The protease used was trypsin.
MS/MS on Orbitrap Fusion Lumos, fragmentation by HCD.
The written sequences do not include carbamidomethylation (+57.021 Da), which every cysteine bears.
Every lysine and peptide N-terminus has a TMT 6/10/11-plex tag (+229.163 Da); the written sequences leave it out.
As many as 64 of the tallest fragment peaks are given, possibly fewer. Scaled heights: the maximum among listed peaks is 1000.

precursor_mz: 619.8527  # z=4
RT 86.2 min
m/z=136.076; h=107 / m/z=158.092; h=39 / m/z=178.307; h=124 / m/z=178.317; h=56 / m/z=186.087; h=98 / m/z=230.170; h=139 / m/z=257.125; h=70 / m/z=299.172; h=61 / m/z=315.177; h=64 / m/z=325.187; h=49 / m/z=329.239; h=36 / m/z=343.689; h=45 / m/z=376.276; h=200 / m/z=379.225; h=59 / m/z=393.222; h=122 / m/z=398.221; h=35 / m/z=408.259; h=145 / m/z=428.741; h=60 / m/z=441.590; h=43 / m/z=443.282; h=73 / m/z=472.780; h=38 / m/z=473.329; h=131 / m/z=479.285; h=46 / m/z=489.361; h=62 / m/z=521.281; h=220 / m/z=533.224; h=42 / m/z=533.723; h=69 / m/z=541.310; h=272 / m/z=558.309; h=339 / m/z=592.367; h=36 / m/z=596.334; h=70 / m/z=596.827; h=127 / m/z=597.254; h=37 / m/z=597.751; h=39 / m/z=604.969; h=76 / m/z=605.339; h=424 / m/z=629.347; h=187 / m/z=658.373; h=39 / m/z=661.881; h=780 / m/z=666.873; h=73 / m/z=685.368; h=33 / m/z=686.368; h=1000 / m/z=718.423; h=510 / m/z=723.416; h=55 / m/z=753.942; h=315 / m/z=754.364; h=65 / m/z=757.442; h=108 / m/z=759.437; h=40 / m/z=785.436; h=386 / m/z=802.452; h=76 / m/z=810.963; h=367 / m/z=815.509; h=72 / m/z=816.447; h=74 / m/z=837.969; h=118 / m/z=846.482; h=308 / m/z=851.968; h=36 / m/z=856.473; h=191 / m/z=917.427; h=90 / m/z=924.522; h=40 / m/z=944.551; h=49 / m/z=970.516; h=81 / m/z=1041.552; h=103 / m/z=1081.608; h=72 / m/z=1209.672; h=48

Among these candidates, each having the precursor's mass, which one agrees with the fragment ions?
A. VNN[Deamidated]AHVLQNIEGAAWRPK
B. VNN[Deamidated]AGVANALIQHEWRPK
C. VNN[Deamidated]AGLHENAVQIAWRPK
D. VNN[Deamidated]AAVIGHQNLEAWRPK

Result: B, VNN[Deamidated]AGVANALIQHEWRPK. Matched fragment ions of the b and y series: 9 for A, 27 for B, 10 for C and 9 for D.

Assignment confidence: probable, 95%
Marked peaks: {"y1": 376.276, "y2": 473.329, "y4": 815.509, "y4²⁺": 408.259, "y5": 944.551, "y5²⁺": 472.780, "y6": 1081.608, "y6²⁺": 541.310, "y7": 1209.672, "y7²⁺": 605.339, "y8²⁺": 661.881, "y8³⁺": 441.590, "y9²⁺": 718.423, "y9³⁺": 479.285, "y10²⁺": 753.942, "y11²⁺": 810.963, "y12²⁺": 846.482, "y14²⁺": 924.522, "b1": 329.239, "b2": 443.282, "b3": 558.309, "b4": 629.347, "b5": 686.368, "b6": 785.436, "b7": 856.473, "b8": 970.516, "b9": 1041.552, "y7-H2O²⁺": 596.334, "y7-NH3²⁺": 596.827, "y11-NH3²⁺": 802.452, "y12-NH3²⁺": 837.969, "a5": 658.373, "a6": 757.442, "internal AN-CO": 158.092, "internal AN": 186.087, "internal ANA": 257.125, "internal NAL": 299.172, "whole tag": 230.170}